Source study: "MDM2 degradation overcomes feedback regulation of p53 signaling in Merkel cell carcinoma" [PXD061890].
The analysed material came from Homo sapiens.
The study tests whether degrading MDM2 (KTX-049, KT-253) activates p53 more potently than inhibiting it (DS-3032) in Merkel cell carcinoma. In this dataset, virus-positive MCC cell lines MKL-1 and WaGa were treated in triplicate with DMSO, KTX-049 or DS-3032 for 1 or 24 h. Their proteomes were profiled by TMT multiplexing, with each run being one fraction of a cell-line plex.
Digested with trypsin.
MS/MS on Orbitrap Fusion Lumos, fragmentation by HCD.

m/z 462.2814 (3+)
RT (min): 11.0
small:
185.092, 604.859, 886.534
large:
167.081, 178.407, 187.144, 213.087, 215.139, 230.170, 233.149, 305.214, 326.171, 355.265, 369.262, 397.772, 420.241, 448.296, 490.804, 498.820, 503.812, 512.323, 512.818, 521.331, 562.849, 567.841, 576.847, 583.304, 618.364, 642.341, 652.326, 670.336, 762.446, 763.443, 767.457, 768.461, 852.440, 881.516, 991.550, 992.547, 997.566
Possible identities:
* [+304.2071]-K[+304.2071]GETQTL 0.90
PTMs: a TMTpro tag on the N-terminus and a TMTpro tag on K1
Molecular formula: C48[13C]14H107N11[15N]4O19
Calculated mass: 1383.8219 Da
Precursor error: +0.4 ppm
Intensity explained: 41%
Cleavages seen: 4 of 6
Species: Homo sapiens
Order not shown by the fragments: E3-T4, T6-L7
Fragment ions:
215.139 → y2-H2O
233.149 → y2
305.214 → intact tag
369.262 → b1(2+)
397.772 → b2(2+)
503.812 → b4-H2O(2+)
512.818 → b4(2+)
567.841 → b5-H2O(2+)
576.847 → b5(2+)
618.364 → b6-H2O(2+)